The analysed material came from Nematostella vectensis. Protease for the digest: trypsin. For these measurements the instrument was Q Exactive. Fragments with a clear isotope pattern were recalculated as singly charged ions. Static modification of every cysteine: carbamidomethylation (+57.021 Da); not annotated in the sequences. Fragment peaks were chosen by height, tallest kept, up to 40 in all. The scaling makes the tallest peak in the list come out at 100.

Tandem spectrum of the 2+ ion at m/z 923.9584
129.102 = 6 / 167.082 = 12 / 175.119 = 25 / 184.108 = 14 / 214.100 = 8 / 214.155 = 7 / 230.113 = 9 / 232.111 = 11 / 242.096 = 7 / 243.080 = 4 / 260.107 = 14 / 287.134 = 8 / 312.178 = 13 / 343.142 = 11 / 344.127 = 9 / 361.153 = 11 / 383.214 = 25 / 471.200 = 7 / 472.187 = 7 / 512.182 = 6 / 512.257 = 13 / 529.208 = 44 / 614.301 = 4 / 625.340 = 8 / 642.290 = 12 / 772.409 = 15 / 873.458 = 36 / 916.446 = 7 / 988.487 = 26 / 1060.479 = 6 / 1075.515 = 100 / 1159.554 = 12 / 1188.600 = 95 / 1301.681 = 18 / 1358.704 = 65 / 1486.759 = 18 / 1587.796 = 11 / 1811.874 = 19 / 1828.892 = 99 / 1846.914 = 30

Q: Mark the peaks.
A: 175.119 (y(1)+ +R); 312.178 (y(2)+ +H); 383.214 (y(3)+ +A); 512.257 (y(4)+ +E); 625.340 (y(5)+ +L); 873.458 (y(7)+ +TF); 988.487 (y(8)+ +D); 1188.600 (y(10)+ +LS); 1301.681 (y(11)+ +L); 1358.704 (y(12)+ +G); 1486.759 (y(13)+ +Q); 1587.796 (y(14)+ +T); 260.107 (b(2)+ +QM); 361.153 (b(3)+ +T); 772.409 (b(7)+); 1075.515 (b(10)+ +SDT); 242.096 (b(2)-H2O+); 243.080 (b(2)-NH3+); 343.142 (b(3)-H2O+); 344.127 (b(3)-NH3+); 471.200 (b(4)-H2O+); 472.187 (b(4)-NH3+); 529.208 (b(5)-NH3+); 642.290 (b(6)-NH3+); 232.111 (a(2)+); 1846.914 (precursor+); 230.113 (internal TQ); 287.134 (internal TQG)

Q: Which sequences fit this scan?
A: QMTQGLLSDTFLEAHR
Posterior probability: 99%

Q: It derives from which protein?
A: DNA replication licensing factor MCM7 (MCM7, A7SEF9), residues 286 to 301.

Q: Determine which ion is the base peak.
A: Assignment for m/z 1075.515: b(10)+, i.e. the first 10 residues (QMTQGLLSDT), charge 1+.

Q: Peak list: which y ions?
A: y1, y2, y3, y4, y5, y7, y8, y10, y11, y12, y13 and y14.